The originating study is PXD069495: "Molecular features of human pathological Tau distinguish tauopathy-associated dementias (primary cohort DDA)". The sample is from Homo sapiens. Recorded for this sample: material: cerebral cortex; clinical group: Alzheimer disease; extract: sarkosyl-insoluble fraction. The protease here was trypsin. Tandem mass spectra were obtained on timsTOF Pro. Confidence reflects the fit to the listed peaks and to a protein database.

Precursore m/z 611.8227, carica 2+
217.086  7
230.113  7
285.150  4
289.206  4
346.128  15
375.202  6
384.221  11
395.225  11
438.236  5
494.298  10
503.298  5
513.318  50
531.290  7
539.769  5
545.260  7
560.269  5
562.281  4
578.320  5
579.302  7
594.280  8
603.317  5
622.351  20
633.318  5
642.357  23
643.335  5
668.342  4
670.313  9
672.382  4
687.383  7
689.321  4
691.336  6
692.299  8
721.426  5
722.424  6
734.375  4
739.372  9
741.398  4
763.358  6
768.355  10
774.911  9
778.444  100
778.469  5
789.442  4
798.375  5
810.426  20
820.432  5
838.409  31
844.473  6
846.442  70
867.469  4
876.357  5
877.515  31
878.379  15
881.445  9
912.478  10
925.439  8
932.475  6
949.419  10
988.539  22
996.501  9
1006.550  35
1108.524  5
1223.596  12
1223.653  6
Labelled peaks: 778.44: y7, 1006.55: y9, 877.52: y8, 988.54: y9-H2O, 622.35: y5, 346.13: b3, 395.23: y3, 494.30: y4, 217.09: b2, 375.20: int QVF, 603.32: precursor-NH3^2+, 721.43: y6
Proposed peptide: SEEVGVQVFTK (prob. 99%)
Mods: none
Chemical formula: C54H87N13O19
Calculated monoisotopic mass: 1221.6241 Da
Precursor mass error: +5.5 ppm
Bonds covered: 7 of 10
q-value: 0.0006
Protein: Transforming growth factor-beta receptor-associated protein 1 (TGFBRAP1, Q8WUH2)
Location: 553-563
Residues the ladder does not order: S1-E2, F9-K11